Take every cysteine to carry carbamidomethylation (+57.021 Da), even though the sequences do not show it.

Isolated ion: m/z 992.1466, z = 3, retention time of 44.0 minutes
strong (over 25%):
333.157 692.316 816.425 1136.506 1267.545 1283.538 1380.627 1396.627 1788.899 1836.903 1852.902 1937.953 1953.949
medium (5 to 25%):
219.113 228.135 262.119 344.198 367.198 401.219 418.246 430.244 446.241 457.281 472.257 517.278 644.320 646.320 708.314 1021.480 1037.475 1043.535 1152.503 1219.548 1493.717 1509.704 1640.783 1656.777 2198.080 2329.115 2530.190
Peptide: AFNLAEMLM(+15.99)TPVFLLMDETVGHMYGK (0.35); AFNLAEM(+15.99)LMTPVFLLMDETVGHMYGK (0.30); AFNLAEMLMTPVFLLMDETVGHM(+15.99)YGK (0.25)
Positional isomers that this scan does not fully resolve.
Measured neutral mass: 2973.418 Da
Peaks accounted for for the leading candidate: 367.198: y3 +YGK | 692.316: y6 +GHM | 1021.480: y9 +ETV | 1136.506: y10 +D | 1267.545: y11 +M | 1380.627: y12 +L | 1493.717: y13 +L | 1640.783: y14 +F | 1836.903: y16 +PV | 1937.953: y17 +T | 2198.080: y19 +LM(+15.99) | 2329.115: y20 +M | 219.113: b2 +AF | 333.157: b3 +N | 446.241: b4 +L | 517.278: b5 +A | 646.320: b6 +E | 1037.475: b9 +MLM(+15.99) | 1953.949: b17 | 418.246: a4 | 228.135: NL internal | 262.119: FN internal | 344.198: PVF internal | 457.281: PVFL internal

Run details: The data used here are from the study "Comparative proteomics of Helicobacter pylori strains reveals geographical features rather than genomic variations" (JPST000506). Sample details: organism: Helicobacter pylori. The protein sample was treated with trypsin for digestion.